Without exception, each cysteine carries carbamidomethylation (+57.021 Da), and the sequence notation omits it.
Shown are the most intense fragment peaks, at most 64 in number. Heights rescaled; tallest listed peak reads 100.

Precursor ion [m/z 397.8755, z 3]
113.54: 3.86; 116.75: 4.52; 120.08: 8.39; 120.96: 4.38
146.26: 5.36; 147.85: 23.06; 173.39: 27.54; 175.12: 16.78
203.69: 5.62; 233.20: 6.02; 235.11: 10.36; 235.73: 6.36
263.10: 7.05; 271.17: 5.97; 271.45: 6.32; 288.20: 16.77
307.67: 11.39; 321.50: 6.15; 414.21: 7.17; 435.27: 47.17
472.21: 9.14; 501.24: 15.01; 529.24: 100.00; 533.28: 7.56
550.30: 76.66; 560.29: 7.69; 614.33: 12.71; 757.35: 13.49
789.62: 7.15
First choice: DREAGLDFLR (confident)
PTMs: none; Formula: C51H82N16O17; Theoretical neutral mass: 1190.6044 Da; Error: +0.2 ppm; Share of listed intensity explained: 70%; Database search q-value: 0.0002; Protein match: (S)-mandelate dehydrogenase (mdlB2, A0A0D8FUE4); Protein positions: 163-172; Species: Ferrimicrobium acidiphilum
What each peak is: 120.08 = F immonium; 175.12 = y1+; 235.11 = int. DF-CO; 263.10 = int. DF; 271.17 = y2-NH3+; 288.20 = y2+; 414.21 = int. REAG; 435.27 = y3+; 472.21 = b4+; 501.24 = a5+; 529.24 = b5+; 550.30 = y4+; 757.35 = b7+

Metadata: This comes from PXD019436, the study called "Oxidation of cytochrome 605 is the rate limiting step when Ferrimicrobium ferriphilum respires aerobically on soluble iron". Biological source: Ferrimicrobium acidiphilum DSM 19497. Sample details: run type: fraction series; strain: DSM 19497; material: cells; fraction: basic reverse phase fraction 07. Enzyme: trypsin. Precursors were fragmented using HCD; instrument: Orbitrap Fusion.